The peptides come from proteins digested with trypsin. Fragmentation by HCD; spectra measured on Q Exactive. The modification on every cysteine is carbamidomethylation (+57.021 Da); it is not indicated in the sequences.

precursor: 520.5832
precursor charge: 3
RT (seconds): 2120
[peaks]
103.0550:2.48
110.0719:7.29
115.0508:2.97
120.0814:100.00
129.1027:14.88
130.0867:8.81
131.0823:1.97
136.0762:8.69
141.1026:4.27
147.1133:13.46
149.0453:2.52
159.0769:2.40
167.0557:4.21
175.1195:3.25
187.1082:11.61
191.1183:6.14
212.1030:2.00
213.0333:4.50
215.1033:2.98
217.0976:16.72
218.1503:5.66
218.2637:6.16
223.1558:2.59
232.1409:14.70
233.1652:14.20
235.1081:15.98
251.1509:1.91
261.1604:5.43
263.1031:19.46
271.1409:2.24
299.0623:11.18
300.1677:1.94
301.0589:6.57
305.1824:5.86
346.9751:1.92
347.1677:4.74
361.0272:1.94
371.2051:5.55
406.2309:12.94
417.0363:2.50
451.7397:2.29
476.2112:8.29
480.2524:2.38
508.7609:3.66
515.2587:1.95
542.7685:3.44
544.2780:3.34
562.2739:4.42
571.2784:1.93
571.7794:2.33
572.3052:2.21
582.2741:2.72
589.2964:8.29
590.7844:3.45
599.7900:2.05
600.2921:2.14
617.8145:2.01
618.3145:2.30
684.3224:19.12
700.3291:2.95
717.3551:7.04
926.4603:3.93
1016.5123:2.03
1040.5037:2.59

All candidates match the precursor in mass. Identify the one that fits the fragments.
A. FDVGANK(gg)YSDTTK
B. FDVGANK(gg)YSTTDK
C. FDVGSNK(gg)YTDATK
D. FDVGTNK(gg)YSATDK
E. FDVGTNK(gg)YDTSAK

E fits best. Series b and y, matched ions: 4 for A, 4 for B, 4 for C, 7 for D and 10 for E.

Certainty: 0.99
Explained peaks: 120.0814 imm(F), 129.1027 y_1-H2O, 130.0867 y_1-NH3, 131.0823 int GT-CO, 136.0762 imm(Y), 147.1133 y_1, 159.0769 int GT, 187.1082 int DV-CO, 215.1033 int DV, 218.1503 y_2, 235.1081 a_2, 263.1031 b_2, 305.1824 y_3, 406.2309 y_4, 515.2587 int GTNK(gg), 562.2739 y_9-H2O++, 571.2784 y_9++, 571.7794 y_9++ iso1, 590.7844 y_10-H2O++, 599.7900 y_10++, 600.2921 y_10++ iso1, 684.3224 y_6, 926.4603 y_7, 1040.5037 y_8